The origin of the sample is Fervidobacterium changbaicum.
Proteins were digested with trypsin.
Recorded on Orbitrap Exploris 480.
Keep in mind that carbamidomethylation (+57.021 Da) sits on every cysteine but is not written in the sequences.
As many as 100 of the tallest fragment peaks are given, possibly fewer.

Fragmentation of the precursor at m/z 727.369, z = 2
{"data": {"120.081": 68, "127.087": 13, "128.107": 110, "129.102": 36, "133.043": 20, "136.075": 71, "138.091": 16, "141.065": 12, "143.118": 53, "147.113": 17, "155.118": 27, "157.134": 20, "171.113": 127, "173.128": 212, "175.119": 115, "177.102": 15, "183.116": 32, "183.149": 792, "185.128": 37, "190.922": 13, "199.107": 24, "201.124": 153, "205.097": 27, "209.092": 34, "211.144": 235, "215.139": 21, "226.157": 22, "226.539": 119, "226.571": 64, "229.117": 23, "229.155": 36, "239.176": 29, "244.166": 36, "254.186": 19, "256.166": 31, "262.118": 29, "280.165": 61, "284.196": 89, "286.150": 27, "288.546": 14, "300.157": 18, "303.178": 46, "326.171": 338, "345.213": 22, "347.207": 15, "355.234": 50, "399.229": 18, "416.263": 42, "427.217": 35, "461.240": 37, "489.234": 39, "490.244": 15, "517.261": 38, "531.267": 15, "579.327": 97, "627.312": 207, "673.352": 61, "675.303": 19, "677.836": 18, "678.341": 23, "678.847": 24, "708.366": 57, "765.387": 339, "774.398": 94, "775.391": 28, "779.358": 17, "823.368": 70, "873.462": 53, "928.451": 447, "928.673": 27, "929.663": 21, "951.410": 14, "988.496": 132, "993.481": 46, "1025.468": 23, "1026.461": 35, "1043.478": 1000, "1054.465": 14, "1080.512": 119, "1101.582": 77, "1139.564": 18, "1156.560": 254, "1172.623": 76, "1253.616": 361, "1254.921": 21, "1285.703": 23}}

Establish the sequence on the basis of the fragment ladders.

At charge 2+, a precursor m/z of 727.369 gives a neutral mass of 1452.723 Da.

From a start of water plus a proton (19.018), the y ions read from the C-terminal end:
y1 175.119: +156.101 = R
y2 303.178: +128.059 = Q
y3 416.263: +113.085 = L/I
y4 579.327: +163.064 = Y
y5 708.366: +129.039 = E
y6 765.387: +57.021 = G
y7 928.451: +163.064 = Y
y8 1043.478: +115.027 = D
y9 1156.560: +113.082 = L/I
y10 1253.616: +97.056 = P
Difference between MH+ and the last y ion: 200.11 = a gap, perhaps L/I + S, or T + V

Result: {200.11}PLDYGEYLQR, incomplete where a mass is shown. L = Leu or Ile.

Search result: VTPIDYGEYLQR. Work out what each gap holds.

VT accounts for the 200.11 gap (calc. 200.116).
The whole peptide comes to 1452.725 Da, against 1452.723 measured.

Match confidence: 99%
Ion assignments:
y8	1043.48
internal PI-CO	183.15
y7	928.45
y10	1253.62
y6	765.39
internal PID	326.17
y9	1156.56
internal PI	211.14
a2	173.13
y10++	627.31
b2	201.12
internal TP-CO	171.11
y1	175.12
y4	579.33
immonium Y	136.08
b3-H2O	280.17
y5	708.37
y2	303.18
y3	416.26
internal PIDY	489.23
y8-NH3	1026.46
internal TPID	427.22
b2-H2O	183.12
y2-NH3	286.15
y11++ 2nd isotope	678.85
internal TP	199.11
internal ID	229.12
y8-H2O	1025.47
y11++ isotope	678.34
internal PIDYGE	675.30
y11++	677.84